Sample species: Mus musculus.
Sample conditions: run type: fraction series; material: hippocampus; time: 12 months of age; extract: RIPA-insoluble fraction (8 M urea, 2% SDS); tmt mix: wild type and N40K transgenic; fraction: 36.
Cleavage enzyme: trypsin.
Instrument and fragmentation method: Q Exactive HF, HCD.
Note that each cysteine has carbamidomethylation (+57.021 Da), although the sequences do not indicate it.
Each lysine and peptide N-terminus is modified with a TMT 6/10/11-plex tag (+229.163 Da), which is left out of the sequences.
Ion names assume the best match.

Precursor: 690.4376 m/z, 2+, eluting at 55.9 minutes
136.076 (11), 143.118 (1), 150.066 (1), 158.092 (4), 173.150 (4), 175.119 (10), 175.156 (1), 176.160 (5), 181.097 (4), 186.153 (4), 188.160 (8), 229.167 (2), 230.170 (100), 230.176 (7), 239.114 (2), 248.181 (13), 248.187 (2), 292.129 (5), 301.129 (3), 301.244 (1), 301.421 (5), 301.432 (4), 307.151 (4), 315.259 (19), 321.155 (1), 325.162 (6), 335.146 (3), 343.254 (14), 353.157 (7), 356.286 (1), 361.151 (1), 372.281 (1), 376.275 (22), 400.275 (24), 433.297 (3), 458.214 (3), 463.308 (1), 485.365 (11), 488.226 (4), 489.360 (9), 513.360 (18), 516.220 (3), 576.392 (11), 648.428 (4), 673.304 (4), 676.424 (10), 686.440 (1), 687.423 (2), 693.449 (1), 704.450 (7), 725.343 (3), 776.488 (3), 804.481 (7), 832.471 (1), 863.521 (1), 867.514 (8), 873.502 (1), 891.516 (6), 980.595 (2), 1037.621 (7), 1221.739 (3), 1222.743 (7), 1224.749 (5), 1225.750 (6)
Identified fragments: 376.275: y1 +K; 489.360: y2 +L; 576.392: y3 +S; 704.450: y4 +Q; 867.514: y5 +Y; 980.595: y6 +I; 1037.621: y7 +G; 343.254: b1 +I; 400.275: b2 +G; 513.360: b3 +I; 676.424: b4 +Y; 804.481: b5 +Q; 891.516: b6 +S; 686.440: y4-H2O; 687.423: y4-NH3; 873.502: b6-H2O; 315.259: a1; 372.281: a2; 485.365: a3; 648.428: a4; 776.488: a5; 863.521: a6; 292.129: int. YQ; 136.076: Y immonium; 230.170: intact tag
Assignment: IGIYQSLK [confident, 99%]
Elemental formula: C59[13C]8H112N12[15N]2O16
Explained intensity: 67%
Backbone bonds with an ion: 7 of 7
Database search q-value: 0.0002
Protein: Brain mitochondrial carrier protein 1 (Slc25a14, Q9Z2B2)
Position in protein: 122-129
Species: Mus musculus
Measured neutral mass: 1378.861 Da